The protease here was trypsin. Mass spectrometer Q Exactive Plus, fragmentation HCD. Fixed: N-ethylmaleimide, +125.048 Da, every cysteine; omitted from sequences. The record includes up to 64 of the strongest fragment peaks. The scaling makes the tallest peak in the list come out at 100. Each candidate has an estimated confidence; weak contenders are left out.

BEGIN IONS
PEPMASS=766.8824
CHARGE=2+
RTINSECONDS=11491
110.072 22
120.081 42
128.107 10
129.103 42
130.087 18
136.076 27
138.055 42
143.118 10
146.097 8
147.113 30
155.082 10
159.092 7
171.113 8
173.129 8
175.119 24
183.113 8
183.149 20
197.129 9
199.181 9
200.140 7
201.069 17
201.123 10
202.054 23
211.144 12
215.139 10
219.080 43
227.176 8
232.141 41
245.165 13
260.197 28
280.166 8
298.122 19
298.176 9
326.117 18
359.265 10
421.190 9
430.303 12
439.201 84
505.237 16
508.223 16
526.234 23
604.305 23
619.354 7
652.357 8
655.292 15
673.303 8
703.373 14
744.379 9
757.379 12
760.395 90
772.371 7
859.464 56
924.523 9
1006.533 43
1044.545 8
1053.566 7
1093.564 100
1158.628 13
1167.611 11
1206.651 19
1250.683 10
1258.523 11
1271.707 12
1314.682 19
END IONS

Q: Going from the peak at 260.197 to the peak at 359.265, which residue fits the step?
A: The peaks are 99.068 apart, matching valine (V) with residue mass 99.068.

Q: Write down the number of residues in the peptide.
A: A total of 13 residues.

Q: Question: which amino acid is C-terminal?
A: K, lysine.

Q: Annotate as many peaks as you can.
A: 219.080 (b2), 129.103 (y1-H2O), 120.081 (Imm-F), 147.113 (y1), 260.197 (y2), 1314.682 (y11), 130.087 (y1-NH3), 201.069 (b2-H2O), 430.303 (y4), 1167.611 (y10), 155.082 (b2-CH4SO), 1250.683 (y11-CH4SO), 359.265 (y3), 924.523 (y8), 1053.566 (y9)

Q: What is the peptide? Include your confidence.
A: AM[Oxidation]FNESM[Oxidation]LFAVLK
Estimated probability: 90%
Apparently also in the isolation window: CPISFVGVVTGDGR/2 at m/z 766.38, with 175.119 (y1), 232.141 (y2), 326.117 (b2), 439.201 (b3), 505.237 (y5), 526.234 (b4), 604.305 (y6), 673.303 (b5), 703.373 (y7), 760.395 (y8), 772.371 (b6), 859.464 (y9), 1006.533 (y10), 1093.564 (y11), 1206.651 (y12)